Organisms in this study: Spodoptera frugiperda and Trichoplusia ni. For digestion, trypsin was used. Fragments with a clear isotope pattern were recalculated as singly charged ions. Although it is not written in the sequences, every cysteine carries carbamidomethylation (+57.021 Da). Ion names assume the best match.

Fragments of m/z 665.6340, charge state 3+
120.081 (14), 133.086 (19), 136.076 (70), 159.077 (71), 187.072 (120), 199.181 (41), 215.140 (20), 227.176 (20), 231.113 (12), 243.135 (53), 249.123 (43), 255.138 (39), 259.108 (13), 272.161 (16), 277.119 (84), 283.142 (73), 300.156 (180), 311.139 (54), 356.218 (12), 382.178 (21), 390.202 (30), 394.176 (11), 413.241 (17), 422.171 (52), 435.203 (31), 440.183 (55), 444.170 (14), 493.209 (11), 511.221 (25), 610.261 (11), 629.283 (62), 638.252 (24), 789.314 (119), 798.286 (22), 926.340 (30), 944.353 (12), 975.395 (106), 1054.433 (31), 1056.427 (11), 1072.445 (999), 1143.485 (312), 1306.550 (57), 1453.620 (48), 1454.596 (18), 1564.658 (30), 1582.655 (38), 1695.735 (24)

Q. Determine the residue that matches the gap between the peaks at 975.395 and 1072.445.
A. Subtraction gives 97.050, which matches the residue mass of proline (P) (97.053).

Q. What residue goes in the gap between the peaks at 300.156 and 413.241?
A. That is a gap of 113.085, so it matches leucine or isoleucine (L/I) (residue mass 113.084).

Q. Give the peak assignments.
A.
435.20	y3+ +CQK
629.28	y5+ +GH
789.31	y6+ +C
975.40	y7+ +W
1072.45	y8+ +P
1143.49	y9+ +A
1306.55	y10+ +Y
1453.62	y11+ +F
1582.66	y12+ +E
1695.74	y13+ +I
187.07	b2+ +DA
300.16	b3+ +L
413.24	b4+ +I
1564.66	y12-H2O+
159.08	a2+
272.16	a3+
199.18	int(LI-CO)
215.14	int(IE-CO)
227.18	int(LI)
243.14	int(IE)
249.12	int(EF-CO)
259.11	int(EF-H2O)
277.12	int(EF)
283.14	int(FY-CO)
311.14	int(FY)
356.22	int(LIE)
382.18	int(FYA)
390.20	int(IEF)
422.17	int(EFY-H2O)
440.18	int(EFY)
444.17	int(PWC)
511.22	int(EFYA)
638.25	int(PWCGH)
798.29	int(PWCGHC)
120.08	Imm-F
136.08	Imm-Y

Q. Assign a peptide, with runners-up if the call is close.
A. DALIEFYAPWCGHCQK
Chance of being right: 99%

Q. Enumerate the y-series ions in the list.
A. y3, y5, y6, y7, y8, y9, y10, y11, y12 and y13.